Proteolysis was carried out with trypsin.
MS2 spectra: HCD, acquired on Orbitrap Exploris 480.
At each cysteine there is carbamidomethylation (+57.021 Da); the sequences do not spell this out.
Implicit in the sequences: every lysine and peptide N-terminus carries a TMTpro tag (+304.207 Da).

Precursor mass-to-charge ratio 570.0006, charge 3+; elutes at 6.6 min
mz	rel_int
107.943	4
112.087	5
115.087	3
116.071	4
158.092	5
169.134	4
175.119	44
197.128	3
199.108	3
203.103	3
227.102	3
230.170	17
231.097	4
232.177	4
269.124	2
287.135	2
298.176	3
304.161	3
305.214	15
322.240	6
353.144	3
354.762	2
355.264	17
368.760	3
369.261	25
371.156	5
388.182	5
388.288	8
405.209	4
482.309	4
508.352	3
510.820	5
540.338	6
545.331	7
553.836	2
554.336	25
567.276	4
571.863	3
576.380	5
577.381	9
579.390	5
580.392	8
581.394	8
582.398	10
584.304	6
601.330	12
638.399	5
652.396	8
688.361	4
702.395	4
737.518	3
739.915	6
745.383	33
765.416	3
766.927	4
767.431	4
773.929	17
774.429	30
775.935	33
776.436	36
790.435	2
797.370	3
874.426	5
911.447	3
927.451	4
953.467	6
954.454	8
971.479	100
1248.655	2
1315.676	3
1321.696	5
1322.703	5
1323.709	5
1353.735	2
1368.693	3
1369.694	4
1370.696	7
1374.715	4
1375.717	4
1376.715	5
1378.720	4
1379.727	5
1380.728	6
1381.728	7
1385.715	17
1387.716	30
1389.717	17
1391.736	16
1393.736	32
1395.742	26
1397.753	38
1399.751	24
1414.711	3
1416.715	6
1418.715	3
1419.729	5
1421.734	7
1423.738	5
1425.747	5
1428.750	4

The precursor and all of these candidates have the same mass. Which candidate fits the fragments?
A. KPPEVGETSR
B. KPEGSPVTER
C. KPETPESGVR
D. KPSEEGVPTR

KPEGSPVTER, listed as B.

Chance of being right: 0.99
Explained peaks:
971.479	y9
175.119	y1
745.383	y7
369.261	b1++
554.336	b5++
305.214	intact tag
601.330	y5
954.454	y9-NH3
652.396	b7++
545.331	b5-H2O++
584.304	y5-NH3
953.467	y9-H2O
158.092	y1-NH3
371.156	int PEGS
874.426	y8
388.182	y3-NH3
510.820	b4++
112.087	imm R-NH3
688.361	y6
567.276	int PEGSPV
405.209	y3
482.309	b3++
304.161	y2
298.176	int PVT
737.518	b1
287.135	y2-NH3